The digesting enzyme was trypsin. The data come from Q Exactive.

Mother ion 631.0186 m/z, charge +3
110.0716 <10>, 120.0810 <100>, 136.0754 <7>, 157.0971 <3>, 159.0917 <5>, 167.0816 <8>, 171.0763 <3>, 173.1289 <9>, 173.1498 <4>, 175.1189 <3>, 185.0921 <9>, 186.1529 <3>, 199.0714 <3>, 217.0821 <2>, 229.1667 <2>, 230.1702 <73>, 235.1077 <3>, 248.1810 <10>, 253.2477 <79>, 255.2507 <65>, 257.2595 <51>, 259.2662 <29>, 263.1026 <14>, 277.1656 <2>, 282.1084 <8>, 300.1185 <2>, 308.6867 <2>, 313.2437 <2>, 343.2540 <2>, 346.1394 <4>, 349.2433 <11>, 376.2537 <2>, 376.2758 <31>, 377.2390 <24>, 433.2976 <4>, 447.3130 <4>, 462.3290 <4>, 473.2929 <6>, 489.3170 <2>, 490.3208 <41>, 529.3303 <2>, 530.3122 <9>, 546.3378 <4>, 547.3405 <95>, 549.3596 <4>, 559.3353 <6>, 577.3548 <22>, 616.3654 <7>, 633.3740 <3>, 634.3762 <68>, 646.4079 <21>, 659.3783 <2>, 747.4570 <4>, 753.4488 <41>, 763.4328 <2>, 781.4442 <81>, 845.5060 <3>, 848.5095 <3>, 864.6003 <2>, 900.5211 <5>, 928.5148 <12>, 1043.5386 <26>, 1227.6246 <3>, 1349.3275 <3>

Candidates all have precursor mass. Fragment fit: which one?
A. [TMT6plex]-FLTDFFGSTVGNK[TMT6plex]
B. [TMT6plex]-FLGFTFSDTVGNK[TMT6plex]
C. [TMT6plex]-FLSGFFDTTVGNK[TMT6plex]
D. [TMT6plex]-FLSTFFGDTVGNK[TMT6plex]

C; [TMT6plex]-FLSGFFDTTVGNK[TMT6plex]. Ion types: b and y; matched: 6 for A, 6 for B, 12 for C and 7 for D.

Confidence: 0.99
Fragment ions:
y1	376.2758
y3	547.3405
y4	646.4079
y5	747.4570
y6	848.5095
b1	377.2390
b2	490.3208
b3	577.3548
b4	634.3762
b5	781.4442
b6	928.5148
b7	1043.5386
y2-NH3	473.2929
y3-H2O	529.3303
y3-NH3	530.3122
b4-H2O	616.3654
b5-H2O	763.4328
b9-H2O	1227.6246
a1	349.2433
a2	462.3290
a3	549.3596
a5	753.4488
a6	900.5211
internal VG	157.0971
internal DT-H2O	199.0714
internal DT	217.0821
internal FD-CO	235.1077
internal FD	263.1026
imm F	120.0810
intact tag	230.1702